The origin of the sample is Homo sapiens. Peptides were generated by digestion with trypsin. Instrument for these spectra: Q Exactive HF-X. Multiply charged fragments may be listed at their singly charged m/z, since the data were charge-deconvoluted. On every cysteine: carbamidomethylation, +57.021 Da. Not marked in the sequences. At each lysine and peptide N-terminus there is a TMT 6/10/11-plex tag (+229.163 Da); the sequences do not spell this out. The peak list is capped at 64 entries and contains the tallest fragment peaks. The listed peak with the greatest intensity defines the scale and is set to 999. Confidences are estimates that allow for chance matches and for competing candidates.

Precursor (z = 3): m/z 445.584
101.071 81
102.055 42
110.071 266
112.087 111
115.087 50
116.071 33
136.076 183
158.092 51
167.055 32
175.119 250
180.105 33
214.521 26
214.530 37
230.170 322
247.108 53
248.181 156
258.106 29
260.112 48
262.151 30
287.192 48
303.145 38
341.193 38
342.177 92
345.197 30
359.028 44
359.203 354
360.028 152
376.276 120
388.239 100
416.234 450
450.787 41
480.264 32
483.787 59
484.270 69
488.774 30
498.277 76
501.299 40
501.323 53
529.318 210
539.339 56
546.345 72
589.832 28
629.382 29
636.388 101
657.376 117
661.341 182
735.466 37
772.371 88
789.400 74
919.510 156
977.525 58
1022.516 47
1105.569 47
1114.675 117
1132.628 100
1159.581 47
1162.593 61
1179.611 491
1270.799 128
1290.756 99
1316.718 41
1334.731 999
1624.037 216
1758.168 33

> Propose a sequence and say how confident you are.
- GELQYRPSR [99%]

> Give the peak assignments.
101.071 = imm. Q, 102.055 = imm. E, 112.087 = imm. R-17, 136.076 = imm. Y, 158.092 = y1-17, 175.119 = y1, 180.105 = y3^2, 230.170 = whole tag, 262.151 = y2, 287.192 = b1, 341.193 = y3-18, 342.177 = y3-17, 359.203 = y3, 388.239 = a2, 416.234 = b2, 480.264 = b6-17^2, 488.774 = b6^2, 498.277 = y4-17, 501.323 = a3, 529.318 = b3, 629.382 = a4, 657.376 = b4, 661.341 = y5-17, 789.400 = y6-17, 919.510 = y7, 1334.731 = prec

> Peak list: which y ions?
y1, y2, y3 and y7.

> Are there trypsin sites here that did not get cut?
There are none.

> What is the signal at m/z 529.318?
The annotation at m/z 529.318 is b3, which stands for the first 3 residues (GEL), charge 1+.

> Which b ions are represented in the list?
b1, b2, b3, b4 and b6.